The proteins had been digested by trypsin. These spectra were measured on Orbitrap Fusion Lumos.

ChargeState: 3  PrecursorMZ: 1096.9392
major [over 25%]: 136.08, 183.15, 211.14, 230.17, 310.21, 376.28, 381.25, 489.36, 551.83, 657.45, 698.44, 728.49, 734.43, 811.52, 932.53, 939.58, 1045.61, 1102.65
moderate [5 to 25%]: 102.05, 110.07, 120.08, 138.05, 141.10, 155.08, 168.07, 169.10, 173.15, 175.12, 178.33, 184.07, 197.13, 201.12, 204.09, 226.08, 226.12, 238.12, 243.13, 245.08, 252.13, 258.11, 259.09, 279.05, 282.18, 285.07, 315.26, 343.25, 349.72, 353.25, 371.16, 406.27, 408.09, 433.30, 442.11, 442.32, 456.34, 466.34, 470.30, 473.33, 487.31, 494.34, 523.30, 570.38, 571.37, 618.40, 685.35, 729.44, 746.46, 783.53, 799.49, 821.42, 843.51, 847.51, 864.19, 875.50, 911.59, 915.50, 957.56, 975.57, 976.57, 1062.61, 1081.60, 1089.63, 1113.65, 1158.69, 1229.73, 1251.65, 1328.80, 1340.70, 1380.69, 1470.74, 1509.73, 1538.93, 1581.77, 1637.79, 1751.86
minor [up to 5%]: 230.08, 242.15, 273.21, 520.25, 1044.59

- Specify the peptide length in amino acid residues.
  It has 25 residues.

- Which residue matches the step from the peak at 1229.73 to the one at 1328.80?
  The two peaks differ by 99.07; this matches valine (V), residue mass 99.07.

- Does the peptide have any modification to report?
  Yes, record a TMT 6/10/11-plex tag on the N-terminus, methylthio (MMTS) blocking on C8 and a TMT 6/10/11-plex tag on K25.

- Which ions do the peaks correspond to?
  b6 939.58, y1 376.28, whole tag 230.17, y6 932.53, b5 811.52, y2 489.36, b4 698.44, b7 1102.65, y7 1045.61, int(IP) 211.14, int(GIPL) 381.25, int(PLV) 310.21, imm Y 136.08, int(IP-28) 183.15, y12 1538.93, b1 343.25, y5 875.50, y4 746.46, y9 1229.73, y3 618.40, y8 1158.69, int(C(mmts)EE) 408.09, int(YC(mmts)E) 442.11, int(C(mmts)E) 279.05, b12 1637.79, b9 1380.69, b2 456.34, int(EE) 259.09, a5 783.53, b3 570.38, imm E 102.05, b10 1509.73, int(PLVAI) 494.34, a1 315.26, y10 1328.80, y6-17 915.50, b8 1251.65, a6 911.59, int(EQ) 258.11, int(EL) 243.13, y4-17 729.44, int(QL) 242.15

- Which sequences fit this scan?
    (tmt)-LLNQLQYC(mmts)EEAGIPLVAIIGEQELK(tmt) - 0.99

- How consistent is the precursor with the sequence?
  The calculated m/z equals 1096.9378; accordingly, the error equals +1.3 ppm.

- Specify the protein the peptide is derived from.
  Histidine--tRNA ligase, cytoplasmic (Hars1, Q61035), residues 448 to 472.

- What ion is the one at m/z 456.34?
  The signal at m/z 456.34 is annotated b2: the first 2 residues (LL), charge 1+.

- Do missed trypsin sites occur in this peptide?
  No.